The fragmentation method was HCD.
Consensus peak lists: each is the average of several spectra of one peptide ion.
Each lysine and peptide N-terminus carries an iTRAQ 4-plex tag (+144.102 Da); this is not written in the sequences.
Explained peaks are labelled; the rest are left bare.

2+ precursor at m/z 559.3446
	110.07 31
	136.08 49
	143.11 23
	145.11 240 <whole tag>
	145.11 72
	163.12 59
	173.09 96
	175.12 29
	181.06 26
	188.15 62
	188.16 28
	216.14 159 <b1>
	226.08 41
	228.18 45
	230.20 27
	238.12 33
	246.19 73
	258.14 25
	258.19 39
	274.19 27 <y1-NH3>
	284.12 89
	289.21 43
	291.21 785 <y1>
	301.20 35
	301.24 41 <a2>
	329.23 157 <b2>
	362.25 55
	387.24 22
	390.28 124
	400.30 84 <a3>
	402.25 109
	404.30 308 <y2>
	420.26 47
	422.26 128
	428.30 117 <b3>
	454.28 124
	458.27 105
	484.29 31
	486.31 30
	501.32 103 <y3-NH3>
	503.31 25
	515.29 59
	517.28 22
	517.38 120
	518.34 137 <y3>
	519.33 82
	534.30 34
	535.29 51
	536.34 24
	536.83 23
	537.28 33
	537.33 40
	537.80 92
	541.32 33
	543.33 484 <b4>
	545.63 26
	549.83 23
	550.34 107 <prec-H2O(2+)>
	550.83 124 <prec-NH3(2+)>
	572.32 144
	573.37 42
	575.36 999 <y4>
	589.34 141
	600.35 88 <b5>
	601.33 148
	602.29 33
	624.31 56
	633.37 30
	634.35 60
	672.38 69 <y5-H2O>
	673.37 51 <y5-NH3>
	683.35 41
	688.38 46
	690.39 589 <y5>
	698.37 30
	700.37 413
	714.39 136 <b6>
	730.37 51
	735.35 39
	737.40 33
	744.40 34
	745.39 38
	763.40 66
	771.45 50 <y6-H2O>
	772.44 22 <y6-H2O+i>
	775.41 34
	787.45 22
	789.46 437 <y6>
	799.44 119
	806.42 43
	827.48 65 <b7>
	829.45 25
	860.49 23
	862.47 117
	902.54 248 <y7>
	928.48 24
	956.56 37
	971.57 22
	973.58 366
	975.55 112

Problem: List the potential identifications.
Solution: AIVDGNLK
Estimated probability: 0.99

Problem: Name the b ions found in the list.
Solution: b1, b2, b3, b4, b5, b6 and b7.